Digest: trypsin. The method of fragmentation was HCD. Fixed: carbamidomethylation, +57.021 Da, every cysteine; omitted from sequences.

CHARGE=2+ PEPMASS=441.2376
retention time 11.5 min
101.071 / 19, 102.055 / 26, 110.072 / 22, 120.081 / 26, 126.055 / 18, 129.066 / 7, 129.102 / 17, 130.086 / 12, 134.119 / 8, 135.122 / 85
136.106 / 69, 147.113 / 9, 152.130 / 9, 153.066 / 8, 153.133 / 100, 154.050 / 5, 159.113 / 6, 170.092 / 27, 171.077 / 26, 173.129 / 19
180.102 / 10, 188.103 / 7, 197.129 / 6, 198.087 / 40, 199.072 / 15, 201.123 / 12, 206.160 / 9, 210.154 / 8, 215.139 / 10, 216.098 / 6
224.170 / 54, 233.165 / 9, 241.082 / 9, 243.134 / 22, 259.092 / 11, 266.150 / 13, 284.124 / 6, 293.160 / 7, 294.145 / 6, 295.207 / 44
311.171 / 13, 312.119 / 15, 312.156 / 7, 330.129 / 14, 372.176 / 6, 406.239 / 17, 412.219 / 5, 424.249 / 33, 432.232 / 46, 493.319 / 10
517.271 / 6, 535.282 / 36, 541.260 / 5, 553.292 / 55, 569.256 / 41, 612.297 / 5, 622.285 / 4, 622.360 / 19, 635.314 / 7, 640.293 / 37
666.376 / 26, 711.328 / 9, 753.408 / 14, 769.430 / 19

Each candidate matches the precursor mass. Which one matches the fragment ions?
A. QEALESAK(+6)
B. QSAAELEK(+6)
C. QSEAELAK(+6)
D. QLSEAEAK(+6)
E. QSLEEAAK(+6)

QSLEEAAK(+6) (E). The b and y ions that match come to 3 for A, 4 for B, 5 for C, 5 for D and 8 for E.

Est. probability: 0.99
Identified fragments: 153.13 -> y1; 224.17 -> y2; 295.21 -> y3; 424.25 -> y4; 553.29 -> y5; 666.38 -> y6; 753.41 -> y7; 216.10 -> b2; 135.12 -> y1-H2O; 136.11 -> y1-NH3; 206.16 -> y2-H2O; 406.24 -> y4-H2O; 535.28 -> y5-H2O; 198.09 -> b2-H2O; 199.07 -> b2-NH3; 311.17 -> b3-H2O; 312.16 -> b3-NH3; 569.26 -> b5-H2O; 640.29 -> b6-H2O; 711.33 -> b7-H2O; 101.07 -> a1; 188.10 -> a2; 432.23 -> precursor-H2O++; 173.13 -> SL-CO internal; 201.12 -> SL internal; 215.14 -> LE-CO internal; 241.08 -> EE-H2O internal; 243.13 -> LE internal; 259.09 -> EE internal; 312.12 -> EEA-H2O internal; 330.13 -> EEA internal; 372.18 -> LEE internal; 102.06 -> Imm-E